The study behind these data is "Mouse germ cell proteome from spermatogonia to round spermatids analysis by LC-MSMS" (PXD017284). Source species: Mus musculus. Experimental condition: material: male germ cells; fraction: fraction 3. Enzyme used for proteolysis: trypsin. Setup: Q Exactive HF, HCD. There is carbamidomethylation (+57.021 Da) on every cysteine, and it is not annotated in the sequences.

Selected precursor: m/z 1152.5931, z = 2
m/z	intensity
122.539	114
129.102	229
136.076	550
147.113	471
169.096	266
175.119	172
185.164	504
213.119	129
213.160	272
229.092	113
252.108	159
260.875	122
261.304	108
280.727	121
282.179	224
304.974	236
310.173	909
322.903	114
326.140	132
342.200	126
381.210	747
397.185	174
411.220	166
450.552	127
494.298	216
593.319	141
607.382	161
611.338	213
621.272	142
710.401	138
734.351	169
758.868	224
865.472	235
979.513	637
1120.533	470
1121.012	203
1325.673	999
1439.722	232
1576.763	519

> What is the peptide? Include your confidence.
VLESVTVHNPENQSYLIAYK, firm

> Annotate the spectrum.
129.102 is y1-18, 136.076 is immonium Y, 147.113 is y1, 185.164 is a2, 213.160 is b2, 252.108 is internal HN, 310.173 is y2, 342.200 is b3, 381.210 is y3, 411.220 is b4-18, 494.298 is y4, 607.382 is y5, 611.338 is b6-18, 710.401 is b7-18, 758.868 is b14-18^2, 865.472 is b8, 979.513 is b9, 1325.673 is y11, 1439.722 is y12, 1576.763 is y13

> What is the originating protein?
Wings apart-like protein homolog (Wapl, Q65Z40), residues 867 to 886.

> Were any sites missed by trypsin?
The peptide contains none.

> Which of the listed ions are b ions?
b2, b3, b8 and b9.

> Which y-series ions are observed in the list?
y1, y2, y3, y4, y5, y11, y12 and y13.